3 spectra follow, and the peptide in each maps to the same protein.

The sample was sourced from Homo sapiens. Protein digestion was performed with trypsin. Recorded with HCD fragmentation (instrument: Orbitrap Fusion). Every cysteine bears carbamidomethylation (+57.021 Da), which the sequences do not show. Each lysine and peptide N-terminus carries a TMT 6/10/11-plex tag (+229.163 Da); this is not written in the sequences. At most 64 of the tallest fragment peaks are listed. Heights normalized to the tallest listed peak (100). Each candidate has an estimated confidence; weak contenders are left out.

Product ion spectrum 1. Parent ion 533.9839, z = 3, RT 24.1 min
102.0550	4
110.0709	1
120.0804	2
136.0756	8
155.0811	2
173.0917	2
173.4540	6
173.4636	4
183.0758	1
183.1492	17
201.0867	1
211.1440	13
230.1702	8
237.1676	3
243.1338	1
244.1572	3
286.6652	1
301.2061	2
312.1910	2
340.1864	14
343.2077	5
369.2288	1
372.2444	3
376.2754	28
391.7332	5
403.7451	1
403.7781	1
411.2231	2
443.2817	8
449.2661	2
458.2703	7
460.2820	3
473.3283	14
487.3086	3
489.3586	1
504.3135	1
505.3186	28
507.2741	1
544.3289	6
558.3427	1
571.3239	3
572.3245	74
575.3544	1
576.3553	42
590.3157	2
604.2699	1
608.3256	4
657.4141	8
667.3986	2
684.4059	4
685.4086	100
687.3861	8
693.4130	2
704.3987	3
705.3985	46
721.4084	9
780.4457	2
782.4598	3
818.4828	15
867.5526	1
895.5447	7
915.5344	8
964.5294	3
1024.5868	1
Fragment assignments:
m/z 376.2754: y1 +K
m/z 505.3186: y2 +E
m/z 576.3553: y3 +A
m/z 705.3985: y4 +E
m/z 818.4828: y5 +L
m/z 915.5344: y6 +P
m/z 458.2703: y6++
m/z 301.2061: b1 +A
m/z 372.2444: b2 +A
m/z 443.2817: b3 +A
m/z 572.3245: b4 +E
m/z 685.4086: b5 +L
m/z 782.4598: b6 +P
m/z 895.5447: b7 +L
m/z 1024.5868: b8 +E
m/z 487.3086: y2-H2O
m/z 244.1572: y2-H2O++
m/z 558.3427: y3-H2O
m/z 687.3861: y4-H2O
m/z 449.2661: y6-H2O++
m/z 667.3986: b5-H2O
m/z 544.3289: a4
m/z 657.4141: a5
m/z 867.5526: a7
m/z 173.0917: int AE-CO
m/z 183.0758: int AE-H2O
m/z 183.1492: int LP-CO
m/z 201.0867: int AE
m/z 211.1440: int LP
m/z 243.1338: int EL
m/z 340.1864: int ELP
m/z 411.2231: int AELP
m/z 102.0550: imm. E
m/z 230.1702: whole tag
ID: AAAELPLEAEK
Probability correct: 0.99
Looks chimeric with: GGYTLVSGYPK (3+, m/z 533.98): y2 473.3283, b3 507.2741, b4 608.3256, y4 693.4130, b5 721.4084, y5 780.4457, b8 964.5294

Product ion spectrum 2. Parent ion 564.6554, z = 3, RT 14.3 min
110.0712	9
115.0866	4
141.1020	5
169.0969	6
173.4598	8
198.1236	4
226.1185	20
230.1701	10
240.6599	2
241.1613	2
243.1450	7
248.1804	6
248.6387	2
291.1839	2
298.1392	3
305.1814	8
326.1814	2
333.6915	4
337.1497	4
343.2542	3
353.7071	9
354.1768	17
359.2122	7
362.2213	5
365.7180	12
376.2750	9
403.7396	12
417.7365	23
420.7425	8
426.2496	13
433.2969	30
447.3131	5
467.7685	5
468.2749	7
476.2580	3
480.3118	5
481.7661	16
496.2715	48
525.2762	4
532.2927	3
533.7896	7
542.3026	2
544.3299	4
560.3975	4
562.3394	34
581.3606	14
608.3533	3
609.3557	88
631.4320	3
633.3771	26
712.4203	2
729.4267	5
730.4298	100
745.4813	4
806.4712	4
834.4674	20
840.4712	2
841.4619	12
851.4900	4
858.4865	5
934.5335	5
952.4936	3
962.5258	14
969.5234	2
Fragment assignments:
m/z 376.2750: y1 +K
m/z 433.2969: y2 +G
m/z 562.3394: y3 +E
m/z 633.3771: y4 +A
m/z 730.4298: y5 +P
m/z 365.7180: y5++
m/z 858.4865: y6 +Q
m/z 542.3026: y8++ +PQ
m/z 359.2122: b1 +E
m/z 496.2715: b2 +H
m/z 248.6387: b2++
m/z 609.3557: b3 +L
m/z 305.1814: b3++
m/z 353.7071: b4++ +P
m/z 834.4674: b5 +Q
m/z 417.7365: b5++
m/z 962.5258: b6 +Q
m/z 481.7661: b6++
m/z 544.3299: y3-H2O
m/z 712.4203: y5-H2O
m/z 840.4712: y6-H2O
m/z 841.4619: y6-NH3
m/z 420.7425: y6-H2O++
m/z 969.5234: y7-NH3
m/z 533.7896: y8-NH3++
m/z 468.2749: a2
m/z 581.3606: a3
m/z 806.4712: a5
m/z 934.5335: a6
m/z 141.1020: int PA-CO
m/z 169.0969: int PA
m/z 198.1236: int PQ-CO
m/z 226.1185: int PQ
m/z 298.1392: int PAE
m/z 354.1768: int PQQ
m/z 476.2580: int HLPQ
m/z 110.0712: imm. H
m/z 230.1701: whole tag
ID: EHLPQQPAEGK
Probability correct: 0.99

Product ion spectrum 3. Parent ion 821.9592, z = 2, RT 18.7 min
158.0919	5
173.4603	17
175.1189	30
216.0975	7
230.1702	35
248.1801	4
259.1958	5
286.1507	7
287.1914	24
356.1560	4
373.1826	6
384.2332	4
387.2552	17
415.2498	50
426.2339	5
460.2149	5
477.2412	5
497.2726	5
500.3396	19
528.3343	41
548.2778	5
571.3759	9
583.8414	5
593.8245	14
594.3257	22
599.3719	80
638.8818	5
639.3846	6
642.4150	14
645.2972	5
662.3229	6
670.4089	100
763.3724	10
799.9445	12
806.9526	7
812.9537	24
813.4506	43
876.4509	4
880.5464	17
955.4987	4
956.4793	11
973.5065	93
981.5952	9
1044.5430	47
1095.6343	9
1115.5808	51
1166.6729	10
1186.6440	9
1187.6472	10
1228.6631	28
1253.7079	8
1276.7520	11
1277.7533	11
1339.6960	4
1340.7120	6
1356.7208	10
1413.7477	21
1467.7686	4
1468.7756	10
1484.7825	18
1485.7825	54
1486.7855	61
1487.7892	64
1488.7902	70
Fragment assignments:
m/z 175.1189: y1 +R
m/z 477.2412: y4 +SSQ
m/z 548.2778: y5 +A
m/z 662.3229: y6 +N
m/z 763.3724: y7 +T
m/z 876.4509: y8 +L
m/z 973.5065: y9 +P
m/z 1044.5430: y10 +A
m/z 1115.5808: y11 +A
m/z 1228.6631: y12 +L
m/z 1356.7208: y13 +Q
m/z 287.1914: b1 +G
m/z 415.2498: b2 +Q
m/z 528.3343: b3 +L
m/z 599.3719: b4 +A
m/z 670.4089: b5 +A
m/z 880.5464: b7 +PL
m/z 981.5952: b8 +T
m/z 1095.6343: b9 +N
m/z 1166.6729: b10 +A
m/z 1253.7079: b11 +S
m/z 158.0919: y1-NH3
m/z 286.1507: y2-NH3
m/z 373.1826: y3-NH3
m/z 460.2149: y4-NH3
m/z 645.2972: y6-NH3
m/z 955.4987: y9-H2O
m/z 956.4793: y9-NH3
m/z 1339.6960: y13-NH3
m/z 259.1958: a1
m/z 387.2552: a2
m/z 500.3396: a3
m/z 571.3759: a4
m/z 642.4150: a5
m/z 812.9537: precursor-H2O++
m/z 813.4506: precursor-NH3++
m/z 216.0975: int TN
m/z 426.2339: int PLTN
m/z 497.2726: int PLTNA
m/z 230.1702: whole tag
ID: GQLAAPLTNASSQR
Probability correct: 0.99

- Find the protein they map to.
  IQ domain-containing protein N (IQCN, Q9H0B3).

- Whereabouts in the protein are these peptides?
  EHLPQQPAEGK (63-73), AAAELPLEAEK (595-605), GQLAAPLTNASSQR (660-673).

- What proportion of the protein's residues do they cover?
  36 of 1180 residues (3%).